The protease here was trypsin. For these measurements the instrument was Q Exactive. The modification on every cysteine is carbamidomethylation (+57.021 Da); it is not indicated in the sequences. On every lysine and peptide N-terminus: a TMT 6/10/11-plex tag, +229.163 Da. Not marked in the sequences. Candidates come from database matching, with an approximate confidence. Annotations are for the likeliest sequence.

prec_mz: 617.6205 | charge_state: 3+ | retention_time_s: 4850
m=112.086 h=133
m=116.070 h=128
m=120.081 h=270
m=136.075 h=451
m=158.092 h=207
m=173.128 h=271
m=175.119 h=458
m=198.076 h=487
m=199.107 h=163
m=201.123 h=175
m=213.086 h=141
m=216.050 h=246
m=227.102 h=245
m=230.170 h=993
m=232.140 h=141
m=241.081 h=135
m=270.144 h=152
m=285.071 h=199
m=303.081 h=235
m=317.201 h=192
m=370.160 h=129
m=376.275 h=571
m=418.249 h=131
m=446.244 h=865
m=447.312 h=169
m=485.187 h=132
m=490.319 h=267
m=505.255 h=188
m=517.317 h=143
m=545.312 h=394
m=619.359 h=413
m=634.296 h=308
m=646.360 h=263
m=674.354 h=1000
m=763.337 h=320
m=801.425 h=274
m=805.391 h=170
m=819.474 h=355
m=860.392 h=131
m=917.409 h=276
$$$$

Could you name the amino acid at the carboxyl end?
R = arginine.

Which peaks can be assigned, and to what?
* 175.12 = y1
* 232.14 = y2
* 505.26 = y4
* 634.30 = y5
* 763.34 = y6
* 860.39 = y7
* 917.41 = y8
* 317.20 = b1
* 446.24 = b2
* 545.31 = b3
* 674.35 = b4
* 805.39 = b5
* 158.09 = y1-NH3
* 418.25 = a2
* 517.32 = a3
* 646.36 = a4
* 199.11 = int. PE-CO
* 227.10 = int. PE
* 112.09 = imm R-NH3
* 230.17 = tag ion

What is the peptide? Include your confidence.
SEVEMEGPEECLGR (99%)

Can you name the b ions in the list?
b1, b2, b3, b4 and b5.

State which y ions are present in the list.
y1, y2, y4, y5, y6, y7 and y8.